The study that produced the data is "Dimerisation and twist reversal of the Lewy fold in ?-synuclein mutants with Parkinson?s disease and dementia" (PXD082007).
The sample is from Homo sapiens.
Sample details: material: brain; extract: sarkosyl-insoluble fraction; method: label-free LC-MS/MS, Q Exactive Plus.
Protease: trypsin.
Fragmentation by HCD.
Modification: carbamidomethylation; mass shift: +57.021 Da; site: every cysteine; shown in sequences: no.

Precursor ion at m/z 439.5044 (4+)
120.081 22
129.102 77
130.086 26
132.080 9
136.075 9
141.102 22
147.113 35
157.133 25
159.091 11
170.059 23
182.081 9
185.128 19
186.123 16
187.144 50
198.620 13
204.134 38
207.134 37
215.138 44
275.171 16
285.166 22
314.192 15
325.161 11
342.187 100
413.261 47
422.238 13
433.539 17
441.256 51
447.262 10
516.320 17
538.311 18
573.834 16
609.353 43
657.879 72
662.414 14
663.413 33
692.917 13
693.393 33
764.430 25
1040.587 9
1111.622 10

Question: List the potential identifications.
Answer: RQGVPADQLRVIFAGK (99%)

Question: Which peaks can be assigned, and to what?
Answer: imm. F 120.081, y(1)-H2O 129.102, y(1)-NH3 130.086, y(1) 147.113, y(2)-H2O 186.123, y(2) 204.134, y(3) 275.171, b(2) 285.166, a(3) 314.192, b(3)-NH3 325.161, b(3) 342.187, a(4) 413.261, y(4) 422.238, b(4) 441.256, y(9)(2+) 516.320, b(5) 538.311, y(10)(2+) 573.834, y(12)(2+) 657.879

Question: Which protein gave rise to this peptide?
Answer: E3 ubiquitin-protein ligase parkin (PRKN, O60260), residues 33 to 48.